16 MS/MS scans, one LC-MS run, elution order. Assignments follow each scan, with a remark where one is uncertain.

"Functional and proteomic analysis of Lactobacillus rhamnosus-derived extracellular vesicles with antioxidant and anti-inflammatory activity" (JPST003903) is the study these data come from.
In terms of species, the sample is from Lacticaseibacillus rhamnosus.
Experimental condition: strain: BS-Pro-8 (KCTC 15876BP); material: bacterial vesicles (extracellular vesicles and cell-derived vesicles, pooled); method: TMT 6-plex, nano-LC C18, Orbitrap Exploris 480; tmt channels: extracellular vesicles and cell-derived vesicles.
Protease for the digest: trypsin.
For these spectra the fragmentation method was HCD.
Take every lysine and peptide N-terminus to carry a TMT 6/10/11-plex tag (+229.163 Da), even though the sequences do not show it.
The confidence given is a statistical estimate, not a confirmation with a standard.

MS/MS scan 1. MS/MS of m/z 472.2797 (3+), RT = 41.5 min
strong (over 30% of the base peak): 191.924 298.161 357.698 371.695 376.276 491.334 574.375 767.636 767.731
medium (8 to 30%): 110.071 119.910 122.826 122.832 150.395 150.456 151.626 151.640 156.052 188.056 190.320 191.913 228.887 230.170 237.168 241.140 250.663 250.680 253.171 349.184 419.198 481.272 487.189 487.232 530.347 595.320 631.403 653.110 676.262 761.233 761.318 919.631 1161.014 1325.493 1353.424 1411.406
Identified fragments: [(298.161, "b3++"), (371.695, "b4++"), (574.375, "y3+"), (376.276, "y1+"), (481.272, "b2+"), (230.170, "cleaved tag"), (237.168, "y2++"), (110.071, "imm. H"), (241.140, "b2++"), (595.320, "b3+")]
Candidate sequences:
1. NHNFVTPK [85%]
2. none of these [15%]

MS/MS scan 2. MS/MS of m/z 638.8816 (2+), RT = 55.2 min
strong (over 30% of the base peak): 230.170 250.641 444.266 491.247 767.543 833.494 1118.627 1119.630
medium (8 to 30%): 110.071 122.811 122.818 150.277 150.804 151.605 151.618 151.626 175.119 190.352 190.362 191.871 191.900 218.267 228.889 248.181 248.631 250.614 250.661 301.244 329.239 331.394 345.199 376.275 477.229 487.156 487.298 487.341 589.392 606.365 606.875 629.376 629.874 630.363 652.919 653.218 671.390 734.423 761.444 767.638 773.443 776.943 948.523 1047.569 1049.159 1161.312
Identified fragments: [(230.170, "cleaved tag"), (444.266, "b2+"), (833.494, "y5+"), (376.275, "y1+"), (606.365, "y3+"), (629.874, "precursor-H2O++"), (329.239, "b1+"), (630.363, "precursor-NH3++"), (671.390, "b4+"), (948.523, "y6+"), (734.423, "y4+"), (301.244, "a1+")]
Candidate sequences:
1. VDVQTEK [80%]
2. none of these [20%]

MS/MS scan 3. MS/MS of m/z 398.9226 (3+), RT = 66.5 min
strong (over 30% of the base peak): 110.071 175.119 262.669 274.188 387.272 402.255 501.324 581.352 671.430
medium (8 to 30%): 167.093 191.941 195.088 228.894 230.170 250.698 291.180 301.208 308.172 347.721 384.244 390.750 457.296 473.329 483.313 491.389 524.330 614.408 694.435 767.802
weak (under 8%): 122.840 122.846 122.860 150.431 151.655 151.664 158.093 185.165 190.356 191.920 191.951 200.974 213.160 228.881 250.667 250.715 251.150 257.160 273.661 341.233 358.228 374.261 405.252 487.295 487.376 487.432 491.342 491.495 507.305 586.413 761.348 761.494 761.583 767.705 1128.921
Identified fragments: [(501.324, "b3+"), (110.071, "imm. H"), (402.255, "b2+"), (581.352, "y5+"), (387.272, "y3+"), (262.669, "y4++"), (671.430, "b5+"), (175.119, "y1+"), (274.188, "y2+"), (524.330, "y4+"), (291.180, "y5++"), (473.329, "a3+"), (694.435, "y6+"), (614.408, "b4+"), (308.172, "LGH internal"), (195.088, "GH internal"), (483.313, "b3-H2O+"), (301.208, "b1+"), (347.721, "y6++"), (384.244, "b2-H2O+"), (230.170, "cleaved tag"), (167.093, "GH-CO internal"), (185.165, "VL-CO internal"), (257.160, "y2-NH3+"), (251.150, "HI internal"), (586.413, "a4+"), (213.160, "VL internal"), (374.261, "a2+"), (507.305, "y4-NH3+"), (158.093, "y1-NH3+")]
Candidate sequences:
1. ATVLGHIVR [99%]

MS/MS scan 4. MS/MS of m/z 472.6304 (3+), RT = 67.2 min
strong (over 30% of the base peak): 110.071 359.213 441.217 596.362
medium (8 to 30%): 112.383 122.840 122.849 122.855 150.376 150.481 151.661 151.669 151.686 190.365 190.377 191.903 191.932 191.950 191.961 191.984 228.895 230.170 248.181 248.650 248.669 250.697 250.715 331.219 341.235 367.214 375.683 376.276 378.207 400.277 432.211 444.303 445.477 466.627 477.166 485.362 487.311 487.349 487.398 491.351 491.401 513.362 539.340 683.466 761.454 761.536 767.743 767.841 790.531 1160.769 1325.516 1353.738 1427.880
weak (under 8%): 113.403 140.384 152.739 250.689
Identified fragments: [(110.071, "imm. H"), (596.362, "y3+"), (230.170, "cleaved tag"), (513.362, "b3+"), (376.276, "y1+"), (683.466, "b5+"), (367.214, "y4++"), (400.277, "b2+"), (539.340, "y2+"), (466.627, "precursor-H2O+++"), (485.362, "a3+")]
Candidate sequences:
1. AVIIGHGYK [90%]

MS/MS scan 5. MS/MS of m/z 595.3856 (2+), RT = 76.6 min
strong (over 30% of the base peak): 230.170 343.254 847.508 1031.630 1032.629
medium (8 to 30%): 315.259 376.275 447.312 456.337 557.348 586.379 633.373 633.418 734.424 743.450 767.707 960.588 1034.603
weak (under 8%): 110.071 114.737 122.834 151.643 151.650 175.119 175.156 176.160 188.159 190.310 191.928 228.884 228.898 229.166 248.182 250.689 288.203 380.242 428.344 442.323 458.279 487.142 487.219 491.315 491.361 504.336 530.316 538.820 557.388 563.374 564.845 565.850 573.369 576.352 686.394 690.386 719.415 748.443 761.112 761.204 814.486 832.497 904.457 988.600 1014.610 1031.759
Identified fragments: [(230.170, "cleaved tag"), (343.254, "b1+"), (847.508, "y6+"), (734.424, "y5+"), (456.337, "b2+"), (315.259, "a1+"), (376.275, "y1+"), (447.312, "y2+"), (743.450, "b5+"), (586.379, "precursor-H2O++"), (633.373, "y4+"), (557.388, "b3+"), (814.486, "b6+"), (428.344, "a2+"), (576.352, "y3+")]
Candidate sequences:
1. LLTGEAK [95%]

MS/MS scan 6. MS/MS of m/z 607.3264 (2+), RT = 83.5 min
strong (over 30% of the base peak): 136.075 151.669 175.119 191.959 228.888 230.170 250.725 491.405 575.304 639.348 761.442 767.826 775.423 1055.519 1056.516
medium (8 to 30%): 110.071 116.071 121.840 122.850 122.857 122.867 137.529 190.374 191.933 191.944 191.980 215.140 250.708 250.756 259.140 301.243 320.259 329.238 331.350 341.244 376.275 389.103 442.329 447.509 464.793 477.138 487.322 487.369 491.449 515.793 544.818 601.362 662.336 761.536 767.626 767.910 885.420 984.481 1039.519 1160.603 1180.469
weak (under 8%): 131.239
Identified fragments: [(230.170, "cleaved tag"), (639.348, "y5+"), (175.119, "y1+"), (575.304, "b3+"), (775.423, "b5+"), (136.075, "imm. Y"), (885.420, "y7+"), (329.238, "b1+"), (259.140, "y2-NH3+"), (662.336, "b4+"), (1039.519, "b7+"), (301.243, "a1+")]
Candidate sequences:
1. VMDSLYTR [50%]
2. none of these [50%]

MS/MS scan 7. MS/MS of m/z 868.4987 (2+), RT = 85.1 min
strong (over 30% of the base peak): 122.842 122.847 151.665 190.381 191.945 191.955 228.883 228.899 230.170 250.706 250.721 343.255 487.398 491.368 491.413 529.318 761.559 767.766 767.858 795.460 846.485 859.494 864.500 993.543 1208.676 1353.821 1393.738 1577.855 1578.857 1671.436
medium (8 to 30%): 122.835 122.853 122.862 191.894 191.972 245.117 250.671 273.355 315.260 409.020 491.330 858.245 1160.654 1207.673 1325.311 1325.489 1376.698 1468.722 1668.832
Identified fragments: [(230.170, "cleaved tag"), (529.318, "b3+"), (795.460, "b11++"), (859.494, "precursor-H2O++"), (993.543, "y7+"), (846.485, "y6-H2O+"), (1393.738, "y11+"), (864.500, "y6+"), (343.255, "b1+"), (315.260, "a1+"), (1207.673, "y9+")]
Candidate sequences:
1. LADTIETSTAKQ [65%]
2. none of these [35%]

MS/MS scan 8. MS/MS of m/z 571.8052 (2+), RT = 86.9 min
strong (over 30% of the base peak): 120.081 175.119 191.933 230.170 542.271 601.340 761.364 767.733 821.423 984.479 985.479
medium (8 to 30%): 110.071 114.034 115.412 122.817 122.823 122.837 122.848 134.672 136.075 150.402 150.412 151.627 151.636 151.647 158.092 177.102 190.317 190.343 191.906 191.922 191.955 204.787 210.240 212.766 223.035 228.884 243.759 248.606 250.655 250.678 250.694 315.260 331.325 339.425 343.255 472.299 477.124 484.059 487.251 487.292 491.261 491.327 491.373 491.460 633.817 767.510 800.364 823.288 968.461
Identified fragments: [(230.170, "cleaved tag"), (120.081, "imm. F"), (175.119, "y1+"), (821.423, "b5+"), (542.271, "y4+"), (601.340, "b3+"), (158.092, "y1-NH3+"), (472.299, "b2+"), (343.255, "b1+"), (136.075, "imm. Y"), (315.260, "a1+"), (800.364, "y6+")]
Candidate sequences:
1. LEEYGFR [60%]
2. none of these [40%]

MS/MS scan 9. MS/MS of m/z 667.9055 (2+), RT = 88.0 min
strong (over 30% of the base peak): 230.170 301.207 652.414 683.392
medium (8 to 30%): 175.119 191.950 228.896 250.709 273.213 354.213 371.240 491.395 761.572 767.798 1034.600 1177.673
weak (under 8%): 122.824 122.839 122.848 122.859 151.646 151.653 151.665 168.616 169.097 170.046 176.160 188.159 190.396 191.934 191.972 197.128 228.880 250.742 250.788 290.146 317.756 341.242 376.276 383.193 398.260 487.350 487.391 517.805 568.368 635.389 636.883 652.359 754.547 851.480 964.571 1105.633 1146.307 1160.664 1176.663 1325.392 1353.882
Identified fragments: [(652.414, "y6+"), (683.392, "b5+"), (301.207, "b1+"), (230.170, "cleaved tag"), (1034.600, "y10+"), (273.213, "a1+"), (354.213, "y3-NH3+"), (175.119, "y1+"), (371.240, "y3+"), (964.571, "b8+"), (383.193, "PAVD internal"), (169.097, "PA internal"), (851.480, "b7+"), (635.389, "y6-NH3+"), (197.128, "PV internal"), (398.260, "b2+"), (568.368, "b4+"), (517.805, "y10++")]
Candidate sequences:
1. APAVDPALPVR [90%]

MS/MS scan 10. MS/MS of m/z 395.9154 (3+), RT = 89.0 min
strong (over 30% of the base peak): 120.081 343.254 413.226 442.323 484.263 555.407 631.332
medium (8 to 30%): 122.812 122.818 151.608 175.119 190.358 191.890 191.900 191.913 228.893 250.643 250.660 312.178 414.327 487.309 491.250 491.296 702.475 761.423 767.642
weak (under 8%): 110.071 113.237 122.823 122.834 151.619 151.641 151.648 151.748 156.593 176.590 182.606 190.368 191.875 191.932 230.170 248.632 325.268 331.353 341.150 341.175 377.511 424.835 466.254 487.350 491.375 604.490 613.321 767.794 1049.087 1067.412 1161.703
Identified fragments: [(442.323, "b2+"), (120.081, "imm. F"), (555.407, "b3+"), (484.263, "y4+"), (343.254, "b1+"), (631.332, "y5+"), (413.226, "y3+"), (175.119, "y1+"), (414.327, "a2+"), (312.178, "y2+"), (702.475, "b4+"), (613.321, "y5-H2O+"), (230.170, "cleaved tag"), (466.254, "y4-H2O+"), (156.593, "y2++"), (110.071, "imm. H")]
Candidate sequences:
1. LVIFATHR [98%]

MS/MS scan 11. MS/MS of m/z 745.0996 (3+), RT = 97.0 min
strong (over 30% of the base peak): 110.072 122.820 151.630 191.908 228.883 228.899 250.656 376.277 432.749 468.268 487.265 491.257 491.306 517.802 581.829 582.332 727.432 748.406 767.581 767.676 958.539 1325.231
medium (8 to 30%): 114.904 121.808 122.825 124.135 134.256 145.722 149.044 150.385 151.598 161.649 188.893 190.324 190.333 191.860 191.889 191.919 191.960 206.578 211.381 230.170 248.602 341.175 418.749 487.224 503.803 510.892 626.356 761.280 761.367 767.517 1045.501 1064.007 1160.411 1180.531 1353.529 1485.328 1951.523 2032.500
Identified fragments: [(958.539, "y7+"), (468.268, "b7++"), (432.749, "b6++"), (110.072, "imm. H"), (517.802, "b8++"), (376.277, "y1+"), (491.306, "y2+"), (727.432, "b5+"), (748.406, "y5+"), (581.829, "b9++"), (230.170, "cleaved tag")]
Candidate sequences:
1. LQANAHAVQLPIGAEDK [95%]

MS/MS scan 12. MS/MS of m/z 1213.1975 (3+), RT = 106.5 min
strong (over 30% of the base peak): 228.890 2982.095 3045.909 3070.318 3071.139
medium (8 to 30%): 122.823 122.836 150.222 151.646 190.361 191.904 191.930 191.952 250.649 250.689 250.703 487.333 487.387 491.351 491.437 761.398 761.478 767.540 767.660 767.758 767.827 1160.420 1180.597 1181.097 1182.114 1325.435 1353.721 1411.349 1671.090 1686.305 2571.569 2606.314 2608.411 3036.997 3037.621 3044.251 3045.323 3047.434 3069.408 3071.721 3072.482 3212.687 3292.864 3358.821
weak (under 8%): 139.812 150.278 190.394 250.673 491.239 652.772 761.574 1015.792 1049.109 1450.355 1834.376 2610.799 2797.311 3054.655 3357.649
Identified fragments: nothing assigned
Candidate sequences: unassigned

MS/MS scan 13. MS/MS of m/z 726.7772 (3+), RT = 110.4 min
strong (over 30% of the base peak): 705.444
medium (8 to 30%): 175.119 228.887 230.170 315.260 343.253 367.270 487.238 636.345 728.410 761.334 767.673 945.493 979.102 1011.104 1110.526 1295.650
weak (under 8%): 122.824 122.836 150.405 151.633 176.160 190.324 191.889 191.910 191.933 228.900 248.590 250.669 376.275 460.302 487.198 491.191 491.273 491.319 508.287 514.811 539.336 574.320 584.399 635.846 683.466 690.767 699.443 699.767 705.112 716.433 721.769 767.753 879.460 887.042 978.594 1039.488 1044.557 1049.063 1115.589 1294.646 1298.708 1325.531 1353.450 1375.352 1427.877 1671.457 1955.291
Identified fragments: [(705.444, "precursor-CH4SO+++"), (230.170, "cleaved tag"), (343.253, "b1+"), (367.270, "y2++"), (315.260, "a1+"), (683.466, "b4+"), (584.399, "b3+"), (460.302, "y4++"), (376.275, "y1+")]
Candidate sequences:
1. IQLVINTM(ox)TADKK [80%]
2. none of these [20%]

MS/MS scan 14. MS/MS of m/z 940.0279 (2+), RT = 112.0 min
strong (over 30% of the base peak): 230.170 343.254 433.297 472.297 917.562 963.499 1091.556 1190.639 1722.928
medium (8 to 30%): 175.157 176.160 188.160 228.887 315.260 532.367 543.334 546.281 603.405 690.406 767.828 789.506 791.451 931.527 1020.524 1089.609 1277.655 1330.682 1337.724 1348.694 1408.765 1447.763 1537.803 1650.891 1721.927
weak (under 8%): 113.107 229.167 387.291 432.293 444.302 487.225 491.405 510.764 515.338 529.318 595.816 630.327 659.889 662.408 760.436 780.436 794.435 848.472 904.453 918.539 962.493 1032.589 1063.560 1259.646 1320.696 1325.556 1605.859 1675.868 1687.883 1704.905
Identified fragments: [(1447.763, "b12+"), (1348.694, "b11+"), (1330.682, "b11-H2O+"), (1277.655, "b10+"), (1704.905, "b14+"), (1687.883, "b14-NH3+"), (1259.646, "b10-H2O+"), (1320.696, "a11+")]
Candidate sequences:
1. IANISAM(ox)PYAAVTRR [60%]
2. none of these [40%]

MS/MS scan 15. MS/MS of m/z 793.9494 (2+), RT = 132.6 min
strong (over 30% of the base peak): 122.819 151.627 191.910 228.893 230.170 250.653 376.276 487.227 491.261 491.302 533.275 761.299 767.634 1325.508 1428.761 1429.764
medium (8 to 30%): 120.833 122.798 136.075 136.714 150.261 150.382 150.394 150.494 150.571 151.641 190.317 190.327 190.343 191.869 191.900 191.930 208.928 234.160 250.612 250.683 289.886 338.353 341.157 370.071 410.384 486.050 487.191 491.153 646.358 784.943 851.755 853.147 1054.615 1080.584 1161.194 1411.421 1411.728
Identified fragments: [(533.275, "b3+"), (230.170, "cleaved tag"), (376.276, "y1+"), (1080.584, "b8+"), (784.943, "precursor-H2O++"), (1054.615, "y7+"), (646.358, "b4+")]
Candidate sequences:
1. STDISSLFMK [45%]
2. none of these [55%]

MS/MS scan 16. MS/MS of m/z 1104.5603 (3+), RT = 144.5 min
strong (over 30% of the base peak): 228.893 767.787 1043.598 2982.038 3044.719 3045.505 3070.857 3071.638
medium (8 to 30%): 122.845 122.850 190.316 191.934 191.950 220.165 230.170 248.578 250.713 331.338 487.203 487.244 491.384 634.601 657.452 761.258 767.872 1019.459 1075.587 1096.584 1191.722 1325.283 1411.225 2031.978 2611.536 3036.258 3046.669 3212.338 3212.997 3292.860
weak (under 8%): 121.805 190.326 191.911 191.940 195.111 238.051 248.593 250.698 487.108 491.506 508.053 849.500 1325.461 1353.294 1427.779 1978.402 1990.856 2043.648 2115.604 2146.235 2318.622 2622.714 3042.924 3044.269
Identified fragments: nothing assigned
Candidate sequences: no reliable match